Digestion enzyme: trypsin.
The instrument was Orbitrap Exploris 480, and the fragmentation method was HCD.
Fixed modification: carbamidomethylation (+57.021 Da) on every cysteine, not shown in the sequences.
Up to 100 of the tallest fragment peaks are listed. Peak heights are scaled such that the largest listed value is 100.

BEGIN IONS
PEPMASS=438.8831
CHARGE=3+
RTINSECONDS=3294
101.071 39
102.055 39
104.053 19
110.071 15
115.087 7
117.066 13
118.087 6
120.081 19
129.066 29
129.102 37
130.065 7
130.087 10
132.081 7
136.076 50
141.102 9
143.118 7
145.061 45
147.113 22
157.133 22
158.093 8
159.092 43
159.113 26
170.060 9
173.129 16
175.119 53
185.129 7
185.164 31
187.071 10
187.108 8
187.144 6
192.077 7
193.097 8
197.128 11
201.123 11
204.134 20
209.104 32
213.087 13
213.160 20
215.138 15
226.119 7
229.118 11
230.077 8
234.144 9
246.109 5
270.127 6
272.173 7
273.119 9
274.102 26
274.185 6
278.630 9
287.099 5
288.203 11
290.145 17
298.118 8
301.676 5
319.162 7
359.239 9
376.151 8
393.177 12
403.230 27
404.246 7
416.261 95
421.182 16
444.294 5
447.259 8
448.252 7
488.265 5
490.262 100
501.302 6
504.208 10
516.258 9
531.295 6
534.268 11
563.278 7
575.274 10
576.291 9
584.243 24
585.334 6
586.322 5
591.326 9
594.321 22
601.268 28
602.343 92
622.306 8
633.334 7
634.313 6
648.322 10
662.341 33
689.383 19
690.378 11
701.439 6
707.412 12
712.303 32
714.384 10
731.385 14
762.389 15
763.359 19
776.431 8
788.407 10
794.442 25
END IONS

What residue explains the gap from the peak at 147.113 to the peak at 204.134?
The difference is 57.021, which corresponds to glycine (G), residue mass 57.021.

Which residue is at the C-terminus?
Lysine, symbol K.

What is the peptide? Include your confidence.
AGGDGYSIFKDGK
Estimated confidence: 99%

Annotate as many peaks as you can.
136.08 Y immonium; 101.07 a2; 129.10 y1-H2O; 129.07 b2; 794.44 y7; 147.11 y1; 594.32 y5; 204.13 y2; 120.08 F immonium; 707.41 y6; 690.38 y6-NH3; 130.09 y1-NH3; 776.43 y7-H2O; 622.31 y12++; 447.26 y4; 187.11 y2-NH3; 158.09 a3; 319.16 y3

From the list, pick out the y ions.
y1, y2, y3, y4, y5, y6, y7 and y12.

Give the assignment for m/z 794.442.
m/z 794.442 is y7: the last 7 residues (SIFKDGK), charge 1+.